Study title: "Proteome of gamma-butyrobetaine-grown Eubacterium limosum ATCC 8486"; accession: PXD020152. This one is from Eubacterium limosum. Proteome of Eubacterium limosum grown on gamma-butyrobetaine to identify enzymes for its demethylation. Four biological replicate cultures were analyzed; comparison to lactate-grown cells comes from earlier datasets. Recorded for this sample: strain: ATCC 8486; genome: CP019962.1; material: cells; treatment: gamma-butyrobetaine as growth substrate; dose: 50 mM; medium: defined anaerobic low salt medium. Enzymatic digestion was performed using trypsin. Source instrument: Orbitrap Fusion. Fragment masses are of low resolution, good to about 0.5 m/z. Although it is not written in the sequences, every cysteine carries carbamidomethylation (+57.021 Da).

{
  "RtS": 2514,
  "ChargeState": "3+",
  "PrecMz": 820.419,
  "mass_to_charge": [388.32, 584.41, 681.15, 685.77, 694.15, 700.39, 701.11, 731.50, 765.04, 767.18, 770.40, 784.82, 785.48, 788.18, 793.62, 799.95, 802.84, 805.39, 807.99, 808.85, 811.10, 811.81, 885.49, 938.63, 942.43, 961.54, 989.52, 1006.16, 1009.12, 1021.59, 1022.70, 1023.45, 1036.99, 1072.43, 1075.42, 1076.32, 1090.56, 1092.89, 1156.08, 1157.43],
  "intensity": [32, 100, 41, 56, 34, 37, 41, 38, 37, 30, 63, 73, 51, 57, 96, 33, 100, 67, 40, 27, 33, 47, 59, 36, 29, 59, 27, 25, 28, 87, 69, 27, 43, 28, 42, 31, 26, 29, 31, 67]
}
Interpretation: AIN(deam)TVDAMTATIEEIDWPVLQK
Conf.: likely
Observed mass: 2458.235 Da
Labelled peaks: y3+ = 388.32; y5+ = 584.41; y11++ = 685.77; b14++ = 731.50; y6+ = 770.40; b15++ = 788.18; y7+ = 885.49; b17++ = 938.63; b10+ = 989.52; b19++ = 1036.99; b11-H2O+ or y19-NH3++ = 1072.43; b11+ = 1090.56; b20++ = 1092.89; b21++ = 1157.43